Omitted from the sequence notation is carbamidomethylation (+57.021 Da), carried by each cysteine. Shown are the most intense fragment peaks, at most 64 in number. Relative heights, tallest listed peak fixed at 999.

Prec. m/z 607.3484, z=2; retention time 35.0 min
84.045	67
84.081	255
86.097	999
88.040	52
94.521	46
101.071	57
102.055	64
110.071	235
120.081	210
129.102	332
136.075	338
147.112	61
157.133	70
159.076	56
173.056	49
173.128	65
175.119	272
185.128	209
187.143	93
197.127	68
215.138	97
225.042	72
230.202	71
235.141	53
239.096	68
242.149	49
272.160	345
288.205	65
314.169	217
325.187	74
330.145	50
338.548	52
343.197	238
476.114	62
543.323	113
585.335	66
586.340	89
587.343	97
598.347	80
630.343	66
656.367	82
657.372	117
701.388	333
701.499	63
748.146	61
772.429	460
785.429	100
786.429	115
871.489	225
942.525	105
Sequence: SALAVAASPASLR
ID confidence: 99%
Calculated mass: 1212.6826 Da | Share of listed intensity explained: 51% | Backbone bonds with an ion: 8 of 12 | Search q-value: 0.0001 | Order not shown by the fragments: S1-A2, A7-S8, P9-S11
Interpreted peaks: imm. L/I at 86.097, y8 at 772.429, b3 at 272.160, y7 at 701.388, y1 at 175.119, b4 at 343.197, y9 at 871.489, int AL at 185.128, y5 at 543.323, y10 at 942.525, p-H2O^2 at 598.347, b4-H2O at 325.187, int AL-CO at 157.133, y2 at 288.205, b2 at 159.076, int AVA at 242.149

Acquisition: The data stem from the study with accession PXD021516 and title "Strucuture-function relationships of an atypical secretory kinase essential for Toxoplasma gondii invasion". Sample origin: Toxoplasma gondii GT1. Toxoplasma gondii tachyzoites with the rhoptry kinase RON13 knocked down were compared with parental parasites. RON4 was immunoprecipitated and analysed by mass spectrometry to study the RON complex. The study aims to show how RON13 affects phosphorylation and invasion. enzyme=trypsin. Run on Q Exactive Plus.